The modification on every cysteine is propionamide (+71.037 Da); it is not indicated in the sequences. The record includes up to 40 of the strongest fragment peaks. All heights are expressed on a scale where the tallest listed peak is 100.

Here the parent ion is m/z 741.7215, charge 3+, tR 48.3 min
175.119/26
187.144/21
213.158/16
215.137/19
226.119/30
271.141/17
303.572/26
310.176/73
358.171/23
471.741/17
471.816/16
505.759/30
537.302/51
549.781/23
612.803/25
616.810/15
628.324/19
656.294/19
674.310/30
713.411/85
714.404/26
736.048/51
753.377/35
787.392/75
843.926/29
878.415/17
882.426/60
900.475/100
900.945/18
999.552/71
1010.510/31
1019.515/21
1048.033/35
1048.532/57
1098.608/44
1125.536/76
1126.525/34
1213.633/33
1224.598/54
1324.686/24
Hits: {"KGGDQTSLLVVDKETDNIYK": "99%"}
Mods: none
Formula: C96H159N25O35
Theoretical neutral mass: 2222.1430 Da
Precursor mass error: -0.2 ppm
Share of listed intensity explained: 76%
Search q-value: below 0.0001
From protein: Na(+)/H(+) exchange regulatory cofactor NHE-RF3 (PDZK1, Q3T0X8)
Species: Bos taurus
Measured neutral mass: 2222.143 Da
Residues the ladder does not order: G3-D4, Q5-S7, T15-D16, Y19-K20
Ions assigned:
| m/z | ion |
|---|---|
| 310.18 | y2 |
| 537.30 | y4 |
| 753.38 | y6 |
| 882.43 | y7 |
| 1010.51 | y8 |
| 505.76 | y8(2+) |
| 1125.54 | y9 |
| 1224.60 | y10 |
| 612.80 | y10(2+) |
| 1019.52 | y18(2+) |
| 1048.03 | y19(2+) |
| 358.17 | b4 |
| 674.31 | b7 |
| 787.39 | b8 |
| 900.48 | b9 |
| 999.55 | b10 |
| 1098.61 | b11 |
| 1213.63 | b12 |
| 843.93 | b16(2+) |
| 900.95 | b17(2+) |
| 226.12 | b3-NH3 |
| 656.29 | b7-H2O |
| 1324.69 | b13-NH3 |
| 736.05 | p-NH3(3+) |
| 213.16 | int(LV) |
| 1048.53 | y19(2+) isotope |

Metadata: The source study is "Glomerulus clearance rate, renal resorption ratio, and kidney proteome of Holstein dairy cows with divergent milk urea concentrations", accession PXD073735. Source species: Bos taurus. Recorded for this sample: strain: German Holstein; material: kidney cortex and medulla; medium: total mixed ration, 15% crude protein. Digestion: trypsin. The instrument in this experiment was Q Exactive HF.